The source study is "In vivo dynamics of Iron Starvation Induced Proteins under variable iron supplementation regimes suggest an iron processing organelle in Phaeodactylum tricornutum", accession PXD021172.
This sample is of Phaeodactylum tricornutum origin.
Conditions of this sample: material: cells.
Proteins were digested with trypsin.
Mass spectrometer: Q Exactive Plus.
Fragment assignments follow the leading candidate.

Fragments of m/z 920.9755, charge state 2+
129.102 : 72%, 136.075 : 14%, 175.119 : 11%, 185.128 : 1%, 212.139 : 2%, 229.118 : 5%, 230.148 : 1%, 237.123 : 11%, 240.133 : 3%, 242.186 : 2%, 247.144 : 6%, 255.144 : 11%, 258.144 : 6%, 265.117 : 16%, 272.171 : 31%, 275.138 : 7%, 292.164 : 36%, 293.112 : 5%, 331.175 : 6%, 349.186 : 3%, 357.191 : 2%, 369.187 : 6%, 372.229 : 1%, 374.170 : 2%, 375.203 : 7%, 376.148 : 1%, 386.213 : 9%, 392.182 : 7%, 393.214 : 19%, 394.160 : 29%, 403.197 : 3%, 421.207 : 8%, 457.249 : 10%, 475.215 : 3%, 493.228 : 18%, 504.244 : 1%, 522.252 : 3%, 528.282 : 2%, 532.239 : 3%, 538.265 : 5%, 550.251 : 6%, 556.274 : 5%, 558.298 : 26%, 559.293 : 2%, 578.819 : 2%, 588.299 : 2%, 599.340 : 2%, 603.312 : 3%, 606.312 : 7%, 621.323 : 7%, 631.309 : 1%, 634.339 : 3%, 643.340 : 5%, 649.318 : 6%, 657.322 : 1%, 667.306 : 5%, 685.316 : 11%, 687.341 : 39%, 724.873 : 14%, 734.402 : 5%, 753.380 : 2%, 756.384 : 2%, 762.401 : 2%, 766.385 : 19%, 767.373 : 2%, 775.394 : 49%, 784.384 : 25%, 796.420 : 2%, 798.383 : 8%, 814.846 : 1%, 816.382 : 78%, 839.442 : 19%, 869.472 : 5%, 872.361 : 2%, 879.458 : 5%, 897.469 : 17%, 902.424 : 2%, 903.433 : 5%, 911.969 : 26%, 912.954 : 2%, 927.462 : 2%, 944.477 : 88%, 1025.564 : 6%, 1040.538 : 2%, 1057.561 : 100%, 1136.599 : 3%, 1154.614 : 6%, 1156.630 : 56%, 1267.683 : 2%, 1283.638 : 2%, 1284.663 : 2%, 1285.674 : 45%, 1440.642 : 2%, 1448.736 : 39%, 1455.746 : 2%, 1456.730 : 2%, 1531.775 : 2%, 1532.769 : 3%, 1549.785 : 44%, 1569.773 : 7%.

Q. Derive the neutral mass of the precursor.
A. 1839.936 Da, which is the difference m/z − 1.00728 multiplied by 2.

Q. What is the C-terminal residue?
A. Arginine, i.e. R.

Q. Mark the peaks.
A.
1057.561,y9
944.477,y8
816.382,y7
1156.630,y10
775.394,y13^2
1285.674,y11
1549.785,y13
687.341,y6
1448.736,y12
292.164,b2
272.171,y2
394.160,TYE internal
911.969,parent-H2O^2
558.298,y5
784.384,b6
393.214,b3
839.442,y14^2
493.228,TYEV internal
897.469,b7
265.117,TY internal
724.873,y12^2
136.075,imm. Y
685.316,b5
255.144,y2-NH3
175.119,y1
237.123,TY-CO internal
457.249,y4
386.213,y3
392.182,YEV internal
275.138,b2-NH3
375.203,b3-H2O
1569.773,b13
258.144,KE internal
1025.564,b8
369.187,y3-NH3
1154.614,b9
293.112,YE internal
643.340,y11^2
667.306,b5-H2O
556.274,b4
538.265,b4-H2O
879.458,b7-H2O
229.118,EV internal
869.472,a7
240.133,KE-H2O internal
1532.769,y13-NH3
522.252,KTYE internal
1136.599,b9-H2O
634.339,y11-H2O^2
242.186,LK internal
1531.775,y13-H2O
1283.638,b10
212.139,KT-H2O internal
578.819,y10^2
528.282,a4
1040.538,y9-NH3
1455.746,b12
374.170,YEV-H2O internal
376.148,TYE-H2O internal
657.322,a5
230.148,KT internal

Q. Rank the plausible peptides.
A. YKTYEVLKEETANPR
Confidence: 99%

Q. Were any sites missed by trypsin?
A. Number missed: 2, directly after K2 and K8.

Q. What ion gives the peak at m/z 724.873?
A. The identity of the m/z 724.873 peak is y12^2: the last 12 residues (YEVLKEETANPR), charge 2+.

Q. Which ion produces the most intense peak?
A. The peak at m/z 1057.561 is y9: the last 9 residues (LKEETANPR), charge 1+.